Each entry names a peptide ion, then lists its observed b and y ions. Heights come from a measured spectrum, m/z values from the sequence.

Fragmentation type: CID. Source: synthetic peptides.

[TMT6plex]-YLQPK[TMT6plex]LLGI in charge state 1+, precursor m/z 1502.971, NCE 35
1314.855: 999 (b7) | 869.602: 939 (y6) | 1201.771: 729 (b6) | 1088.687: 490 (b5) | 1371.876: 340 (b8) | 634.376: 240 (b3) | 1110.745: 240 (y8) | 997.661: 100 (y7) | 506.318: 40 (b2) | 772.549: 30 (y5) |
731.429: 20 (b4)

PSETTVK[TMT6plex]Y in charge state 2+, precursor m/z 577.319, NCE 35
486.782: 999 (b7++) | 539.339: 609 (y2) | 638.407: 340 (y3) | 739.455: 200 (y4) | 840.503: 190 (y5) | 314.135: 120 (b3) | 415.182: 120 (b4) | 615.298: 110 (b6) | 516.230: 90 (b5) | 969.545: 90 (y6) |
1056.578: 40 (y7) | 185.092: 30 (b2) | 485.276: 30 (y6++) | 182.081: 20 (y1) | 370.231: 20 (y4++) | 420.755: 20 (y5++)

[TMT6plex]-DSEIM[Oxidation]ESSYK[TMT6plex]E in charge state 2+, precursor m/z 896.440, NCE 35
561.272: 999 (b3) | 822.913: 813 (b10++) | 674.356: 801 (b4) | 842.446: 674 (y5) | 345.197: 418 (b1) | 971.488: 418 (y6) | 505.318: 325 (y2) | 821.391: 325 (b5) | 668.382: 314 (y3) | 755.414: 302 (y4) |
950.434: 302 (b6) | 1118.524: 244 (y7) | 1447.682: 232 (y10) | 1231.608: 209 (y8) | 432.229: 174 (b2) | 1037.466: 116 (b7) | 1124.498: 81 (b8) | 1287.561: 81 (b9) | 1360.650: 58 (y9)

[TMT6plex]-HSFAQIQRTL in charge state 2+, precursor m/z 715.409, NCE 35
1063.589: 999 (y9) | 599.338: 779 (b8++) | 649.862: 474 (b9++) | 800.425: 390 (b5) | 913.509: 390 (b6) | 976.557: 372 (y8) | 367.229: 339 (b1) | 601.330: 322 (b3) | 829.489: 288 (y7) | 400.716: 220 (b5++) |
454.261: 203 (b2) | 672.367: 203 (b4) | 1041.568: 186 (b7) | 517.309: 135 (y4) | 758.452: 135 (y6) | 630.393: 119 (y5) | 457.258: 85 (b6++) | 389.251: 68 (y3) | 488.782: 34 (y8++) | 521.288: 34 (b7++)

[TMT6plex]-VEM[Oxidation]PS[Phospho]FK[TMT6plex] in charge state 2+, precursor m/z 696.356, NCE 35
605.317: 999 (b3) | 523.344: 989 (y2) | 458.281: 589 (b2) | 376.276: 390 (y1) | 787.395: 340 (y4) | 329.239: 230 (b1) | 934.431: 150 (y5) | 1016.436: 100 (b6) | 690.343: 70 (y3) | 869.368: 60 (b5) |
1063.473: 60 (y6) | 467.719: 40 (y5++) | 532.240: 40 (y6++) | 702.369: 20 (b4)

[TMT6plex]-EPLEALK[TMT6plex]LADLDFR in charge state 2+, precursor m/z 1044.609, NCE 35
1767.030: 999 (b12) | 865.506: 969 (y13++) | 1538.919: 899 (b10) | 322.187: 739 (y2) | 550.298: 440 (y4) | 1730.005: 360 (y13) | 1390.826: 260 (y10) | 698.392: 230 (b4) | 769.429: 230 (b5) | 359.213: 210 (b1) |
884.019: 190 (b12++) | 1239.771: 180 (b7) | 849.446: 160 (y7) | 957.553: 140 (b13++) | 1352.855: 140 (b8) | 882.513: 130 (b6) | 769.963: 120 (b10++) | 1206.704: 120 (y8) | 1423.892: 110 (b9) | 695.916: 100 (y10++) |
665.325: 90 (y5) | 736.362: 90 (y6) | 1319.788: 80 (y9) | 569.350: 70 (b3) | 826.505: 70 (b11++) | 1519.868: 60 (y11) | 1914.099: 60 (b13) | 1652.004: 50 (b11) | 603.856: 40 (y8++) | 620.389: 40 (b7++) |
712.450: 40 (b9++) | 456.266: 30 (b2) | 676.931: 30 (b8++) | 760.438: 30 (y11++) | 437.214: 20 (y3) | 660.398: 20 (y9++) | 816.980: 20 (y12++) | 1632.952: 20 (y12)

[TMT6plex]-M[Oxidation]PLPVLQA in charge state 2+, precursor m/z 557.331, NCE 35
783.464: 999 (b5) | 587.342: 630 (b3) | 896.548: 608 (b6) | 527.319: 413 (y5) | 218.114: 174 (y2) | 331.198: 152 (y3) | 377.206: 65 (b1) | 737.456: 65 (y7) | 684.395: 22 (b4)

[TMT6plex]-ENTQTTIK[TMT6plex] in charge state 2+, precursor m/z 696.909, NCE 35
376.276: 999 (y1) | 574.303: 481 (b3) | 590.407: 385 (y3) | 904.457: 349 (b6) | 473.256: 337 (b2) | 691.455: 313 (y4) | 1017.541: 289 (b7) | 359.213: 241 (b1) | 489.360: 241 (y2) | 1034.604: 241 (y7) |
920.561: 229 (y6) | 803.410: 169 (b5) | 460.784: 120 (y6++) | 819.514: 108 (y5) | 517.806: 48 (y7++) | 702.362: 36 (b4) | 410.260: 24 (y5++)

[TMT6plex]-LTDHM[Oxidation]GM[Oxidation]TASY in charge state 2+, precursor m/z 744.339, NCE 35
645.255: 999 (y6) | 653.802: 669 (b10++) | 610.286: 599 (b9++) | 524.244: 350 (b7++) | 696.388: 330 (b4) | 559.329: 250 (b3) | 574.768: 240 (b8++) | 588.233: 160 (y5) | 843.423: 160 (b5) | 929.349: 120 (y8) |
450.726: 80 (b6++) | 792.290: 80 (y7) | 1047.480: 60 (b7) | 422.215: 40 (b5++) | 441.198: 40 (y4) | 900.445: 40 (b6) | 343.254: 30 (b1) | 1145.424: 30 (y10) | 444.302: 20 (b2) | 1044.376: 20 (y9) |
269.113: 10 (y2)

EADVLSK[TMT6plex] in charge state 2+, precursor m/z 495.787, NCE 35
463.308: 999 (y2) | 576.392: 629 (y3) | 528.266: 370 (b5) | 376.276: 310 (y1) | 415.182: 210 (b4) | 615.298: 120 (b6) | 316.114: 50 (b3) | 675.460: 50 (y4) | 431.266: 30 (y6++) | 790.487: 30 (y5) |
395.747: 20 (y5++)